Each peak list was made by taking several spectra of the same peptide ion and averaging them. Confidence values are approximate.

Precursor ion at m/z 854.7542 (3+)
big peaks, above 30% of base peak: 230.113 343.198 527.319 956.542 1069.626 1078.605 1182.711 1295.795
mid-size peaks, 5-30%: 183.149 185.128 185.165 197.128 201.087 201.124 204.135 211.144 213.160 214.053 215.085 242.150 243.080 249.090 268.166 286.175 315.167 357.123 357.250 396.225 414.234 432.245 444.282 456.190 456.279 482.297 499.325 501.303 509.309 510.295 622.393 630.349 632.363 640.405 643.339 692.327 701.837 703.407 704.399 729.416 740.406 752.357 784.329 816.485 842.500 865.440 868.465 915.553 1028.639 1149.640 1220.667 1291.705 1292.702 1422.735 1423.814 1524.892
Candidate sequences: {"C(pyrocam)VNVEQAQEVMAAAPLQYVGVFR": "99%"}
Calculated monoisotopic mass: 2561.2407 Da | Explained intensity: 15% | Backbone bonds with an ion: 10 of 22 | Source protein: Tryptophan biosynthesis protein TrpCF (trpC, P00909) | Location: 291-313 | Species: Escherichia coli
Labelled peaks:
215.085	a2
243.080	b2
357.123	b3
456.190	b4
740.406	y6
784.329	b7
868.465	y7
1078.605	y9
1149.640	y10
1220.667	y11
1291.705	y12
1292.702	y12 isotope

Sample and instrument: The origin of the sample is Escherichia coli. Fragmented using HCD.